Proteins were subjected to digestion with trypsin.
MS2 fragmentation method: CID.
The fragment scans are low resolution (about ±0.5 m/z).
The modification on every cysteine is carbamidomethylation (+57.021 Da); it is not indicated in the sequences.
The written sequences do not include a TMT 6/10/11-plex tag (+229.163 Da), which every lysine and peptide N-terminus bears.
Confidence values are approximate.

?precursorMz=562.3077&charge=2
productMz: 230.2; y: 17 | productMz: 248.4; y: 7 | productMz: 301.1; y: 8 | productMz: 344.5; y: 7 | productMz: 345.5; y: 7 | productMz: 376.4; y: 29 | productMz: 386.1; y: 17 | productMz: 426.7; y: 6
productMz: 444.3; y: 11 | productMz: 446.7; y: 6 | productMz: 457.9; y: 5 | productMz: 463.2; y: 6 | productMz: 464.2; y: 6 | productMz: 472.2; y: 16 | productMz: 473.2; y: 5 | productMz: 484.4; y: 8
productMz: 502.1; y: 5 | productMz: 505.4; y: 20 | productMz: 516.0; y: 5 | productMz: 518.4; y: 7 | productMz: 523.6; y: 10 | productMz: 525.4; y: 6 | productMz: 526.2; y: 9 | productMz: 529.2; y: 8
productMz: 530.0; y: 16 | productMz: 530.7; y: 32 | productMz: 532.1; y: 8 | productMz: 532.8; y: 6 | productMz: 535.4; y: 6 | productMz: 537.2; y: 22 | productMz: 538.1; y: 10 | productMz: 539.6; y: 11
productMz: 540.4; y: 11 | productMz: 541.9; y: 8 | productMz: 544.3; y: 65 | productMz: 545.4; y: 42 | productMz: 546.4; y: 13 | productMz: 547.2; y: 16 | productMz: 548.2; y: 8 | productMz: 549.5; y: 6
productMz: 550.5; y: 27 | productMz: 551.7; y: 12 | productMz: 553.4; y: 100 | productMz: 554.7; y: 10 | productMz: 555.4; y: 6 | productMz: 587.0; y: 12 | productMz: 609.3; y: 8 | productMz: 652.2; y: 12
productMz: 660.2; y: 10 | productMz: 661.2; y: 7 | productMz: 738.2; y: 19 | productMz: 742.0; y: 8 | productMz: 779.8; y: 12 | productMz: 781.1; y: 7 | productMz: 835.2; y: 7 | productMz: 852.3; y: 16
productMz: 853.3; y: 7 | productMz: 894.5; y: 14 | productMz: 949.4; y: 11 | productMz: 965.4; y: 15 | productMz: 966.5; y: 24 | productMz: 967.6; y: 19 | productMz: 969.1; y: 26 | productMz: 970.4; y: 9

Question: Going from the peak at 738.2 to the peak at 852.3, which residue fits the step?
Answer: The residue matching the gap of 114.1 is asparagine (N), residue mass 114.0.

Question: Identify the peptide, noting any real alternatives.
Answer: LEHENPR (prob. 0.95)

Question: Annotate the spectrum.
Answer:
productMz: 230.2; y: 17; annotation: unassigned | productMz: 248.4; y: 7; annotation: unassigned | productMz: 301.1; y: 8; annotation: unassigned | productMz: 344.5; y: 7; annotation: unassigned | productMz: 345.5; y: 7; annotation: unassigned | productMz: 376.4; y: 29; annotation: unassigned | productMz: 386.1; y: 17; annotation: y3 | productMz: 426.7; y: 6; annotation: unassigned
productMz: 444.3; y: 11; annotation: a2 | productMz: 446.7; y: 6; annotation: unassigned | productMz: 457.9; y: 5; annotation: unassigned | productMz: 463.2; y: 6; annotation: unassigned | productMz: 464.2; y: 6; annotation: unassigned | productMz: 472.2; y: 16; annotation: b2 | productMz: 473.2; y: 5; annotation: b2 iso1 | productMz: 484.4; y: 8; annotation: unassigned
productMz: 502.1; y: 5; annotation: unassigned | productMz: 505.4; y: 20; annotation: unassigned | productMz: 516.0; y: 5; annotation: unassigned | productMz: 518.4; y: 7; annotation: unassigned | productMz: 523.6; y: 10; annotation: unassigned | productMz: 525.4; y: 6; annotation: unassigned | productMz: 526.2; y: 9; annotation: unassigned | productMz: 529.2; y: 8; annotation: unassigned
productMz: 530.0; y: 16; annotation: unassigned | productMz: 530.7; y: 32; annotation: unassigned | productMz: 532.1; y: 8; annotation: unassigned | productMz: 532.8; y: 6; annotation: unassigned | productMz: 535.4; y: 6; annotation: unassigned | productMz: 537.2; y: 22; annotation: unassigned | productMz: 538.1; y: 10; annotation: unassigned | productMz: 539.6; y: 11; annotation: unassigned
productMz: 540.4; y: 11; annotation: unassigned | productMz: 541.9; y: 8; annotation: unassigned | productMz: 544.3; y: 65; annotation: unassigned | productMz: 545.4; y: 42; annotation: unassigned | productMz: 546.4; y: 13; annotation: unassigned | productMz: 547.2; y: 16; annotation: unassigned | productMz: 548.2; y: 8; annotation: unassigned | productMz: 549.5; y: 6; annotation: unassigned
productMz: 550.5; y: 27; annotation: unassigned | productMz: 551.7; y: 12; annotation: unassigned | productMz: 553.4; y: 100; annotation: precursor-H2O²⁺ | productMz: 554.7; y: 10; annotation: unassigned | productMz: 555.4; y: 6; annotation: unassigned | productMz: 587.0; y: 12; annotation: unassigned | productMz: 609.3; y: 8; annotation: b3 | productMz: 652.2; y: 12; annotation: y5
productMz: 660.2; y: 10; annotation: unassigned | productMz: 661.2; y: 7; annotation: unassigned | productMz: 738.2; y: 19; annotation: b4 | productMz: 742.0; y: 8; annotation: unassigned | productMz: 779.8; y: 12; annotation: unassigned | productMz: 781.1; y: 7; annotation: unassigned | productMz: 835.2; y: 7; annotation: b5-NH3 | productMz: 852.3; y: 16; annotation: b5
productMz: 853.3; y: 7; annotation: b5 iso1 | productMz: 894.5; y: 14; annotation: unassigned | productMz: 949.4; y: 11; annotation: b6 | productMz: 965.4; y: 15; annotation: unassigned | productMz: 966.5; y: 24; annotation: unassigned | productMz: 967.6; y: 19; annotation: unassigned | productMz: 969.1; y: 26; annotation: unassigned | productMz: 970.4; y: 9; annotation: unassigned

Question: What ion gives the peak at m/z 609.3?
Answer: The ion at m/z 609.3 is b3, corresponding to the first 3 residues (LEH), charge 1+.

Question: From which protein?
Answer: Presequence protease, mitochondrial (Pitrm1, Q8K411, Mus musculus), residues 184 to 190.

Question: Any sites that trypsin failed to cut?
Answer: It has none.